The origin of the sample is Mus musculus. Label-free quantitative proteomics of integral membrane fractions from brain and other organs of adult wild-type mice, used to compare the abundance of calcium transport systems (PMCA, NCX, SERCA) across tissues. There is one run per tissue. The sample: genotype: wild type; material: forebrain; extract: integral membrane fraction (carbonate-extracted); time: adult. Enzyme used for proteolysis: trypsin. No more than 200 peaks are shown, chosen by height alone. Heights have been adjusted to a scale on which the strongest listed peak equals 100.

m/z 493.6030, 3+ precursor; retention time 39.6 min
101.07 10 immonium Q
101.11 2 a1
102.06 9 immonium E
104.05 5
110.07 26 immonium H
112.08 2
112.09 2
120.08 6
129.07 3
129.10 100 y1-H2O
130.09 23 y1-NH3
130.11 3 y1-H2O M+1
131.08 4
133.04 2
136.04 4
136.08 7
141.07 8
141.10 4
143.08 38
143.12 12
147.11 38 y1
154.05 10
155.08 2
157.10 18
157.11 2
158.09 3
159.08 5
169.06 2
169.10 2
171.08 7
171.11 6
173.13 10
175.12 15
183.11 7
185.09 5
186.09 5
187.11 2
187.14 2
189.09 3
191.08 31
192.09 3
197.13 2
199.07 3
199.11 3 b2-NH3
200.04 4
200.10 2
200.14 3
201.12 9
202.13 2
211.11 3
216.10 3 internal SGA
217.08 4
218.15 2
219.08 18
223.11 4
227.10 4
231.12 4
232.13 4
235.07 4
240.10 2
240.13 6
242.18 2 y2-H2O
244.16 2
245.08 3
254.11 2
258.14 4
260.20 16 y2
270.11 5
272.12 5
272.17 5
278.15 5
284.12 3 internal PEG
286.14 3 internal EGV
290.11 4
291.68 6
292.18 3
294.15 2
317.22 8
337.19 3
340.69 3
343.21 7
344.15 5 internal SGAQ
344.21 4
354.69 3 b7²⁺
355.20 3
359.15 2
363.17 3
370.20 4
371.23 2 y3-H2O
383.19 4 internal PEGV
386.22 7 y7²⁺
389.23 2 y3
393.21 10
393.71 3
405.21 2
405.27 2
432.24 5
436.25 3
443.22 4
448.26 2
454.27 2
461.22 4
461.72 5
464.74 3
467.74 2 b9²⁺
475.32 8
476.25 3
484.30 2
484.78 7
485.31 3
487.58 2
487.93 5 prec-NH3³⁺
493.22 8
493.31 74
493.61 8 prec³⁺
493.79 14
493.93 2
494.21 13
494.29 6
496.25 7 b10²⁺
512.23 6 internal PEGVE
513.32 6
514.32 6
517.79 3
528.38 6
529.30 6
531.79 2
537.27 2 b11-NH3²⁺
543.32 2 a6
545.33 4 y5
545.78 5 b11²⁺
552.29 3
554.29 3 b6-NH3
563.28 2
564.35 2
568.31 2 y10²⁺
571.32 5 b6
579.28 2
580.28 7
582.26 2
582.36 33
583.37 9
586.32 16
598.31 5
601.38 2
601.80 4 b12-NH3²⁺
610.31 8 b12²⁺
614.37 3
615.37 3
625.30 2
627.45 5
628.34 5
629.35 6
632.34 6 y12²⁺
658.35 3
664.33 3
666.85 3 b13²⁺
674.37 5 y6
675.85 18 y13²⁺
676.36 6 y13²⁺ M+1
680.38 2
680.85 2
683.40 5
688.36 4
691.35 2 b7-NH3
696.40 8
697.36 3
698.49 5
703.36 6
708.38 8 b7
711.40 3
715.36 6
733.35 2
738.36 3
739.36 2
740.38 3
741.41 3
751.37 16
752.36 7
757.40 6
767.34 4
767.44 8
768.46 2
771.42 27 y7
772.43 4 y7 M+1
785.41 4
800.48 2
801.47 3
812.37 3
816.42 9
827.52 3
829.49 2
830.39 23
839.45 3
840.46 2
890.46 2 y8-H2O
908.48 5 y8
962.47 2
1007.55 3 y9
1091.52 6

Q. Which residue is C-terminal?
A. K, lysine.

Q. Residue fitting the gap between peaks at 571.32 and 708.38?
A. The distance between the peaks is 137.06, which fits the residue mass of histidine (H), 137.06.

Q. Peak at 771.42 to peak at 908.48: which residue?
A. The peaks are 137.06 apart, matching histidine (H) with residue mass 137.06.

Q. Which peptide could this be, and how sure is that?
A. KSGAQVHPEGVELK (prob. 0.99)

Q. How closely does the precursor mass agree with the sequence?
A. Calculation gives m/z 493.6036, hence an error of -1.2 ppm.

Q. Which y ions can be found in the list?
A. y1, y2, y3, y5, y6, y7, y8, y9, y10, y12 and y13.

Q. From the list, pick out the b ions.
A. b6, b7, b9, b10, b11, b12 and b13.

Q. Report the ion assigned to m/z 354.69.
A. m/z 354.69 is b7²⁺: the first 7 residues (KSGAQVH), charge 2+.